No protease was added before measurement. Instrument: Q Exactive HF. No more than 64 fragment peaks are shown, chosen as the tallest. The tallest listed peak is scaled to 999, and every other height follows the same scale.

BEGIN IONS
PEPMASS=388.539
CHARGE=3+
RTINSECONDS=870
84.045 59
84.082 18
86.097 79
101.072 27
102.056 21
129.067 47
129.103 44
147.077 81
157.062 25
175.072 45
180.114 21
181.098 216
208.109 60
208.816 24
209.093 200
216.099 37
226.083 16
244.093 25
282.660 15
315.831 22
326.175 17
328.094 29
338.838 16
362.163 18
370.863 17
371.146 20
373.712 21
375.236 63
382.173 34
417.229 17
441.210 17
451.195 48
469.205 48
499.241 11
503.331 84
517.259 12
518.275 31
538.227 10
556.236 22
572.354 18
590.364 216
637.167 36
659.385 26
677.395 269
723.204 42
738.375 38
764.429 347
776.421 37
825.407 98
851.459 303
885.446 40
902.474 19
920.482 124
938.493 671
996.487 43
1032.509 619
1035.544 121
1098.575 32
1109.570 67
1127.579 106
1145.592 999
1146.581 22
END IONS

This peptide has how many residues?
11 residues long.

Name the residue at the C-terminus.
Leucine or isoleucine, written L/I.

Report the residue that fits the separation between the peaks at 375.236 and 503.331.
The gap comes to 128.095. The residue that fits is lysine (K), residue mass 128.095.

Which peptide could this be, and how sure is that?
QPSSSSSKRSL
P(correct): 0.99
Also possible: -

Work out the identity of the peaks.
375.236 y(3)
503.331 y(4)
590.364 y(5)
677.395 y(6)
764.429 y(7)
851.459 y(8)
938.493 y(9)
1035.544 y(10)
518.275 y(10)(2+)
1032.509 b(10)
572.354 y(5)-18
659.385 y(6)-18
373.712 y(7)-18(2+)
417.229 y(8)-18(2+)
920.482 y(9)-18
208.109 b(2)-18
209.093 b(2)-17
382.173 b(4)-18
469.205 b(5)-18
556.236 b(6)-18
101.072 a(1)
147.077 int. SS-28
157.062 int. SS-18
175.072 int. SS
84.045 imm Q-17
84.082 imm K-17
86.097 imm L/I

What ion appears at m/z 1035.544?
The ion y(10) accounts for m/z 1035.544: the last 10 residues (PSSSSSKRSL), charge 1+.

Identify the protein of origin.
Cdc42 effector protein 4 (CDC42EP4, Q9H3Q1), residues 68 to 78.

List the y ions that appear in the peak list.
y3, y4, y5, y6, y7, y8, y9 and y10.

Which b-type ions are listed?
b10.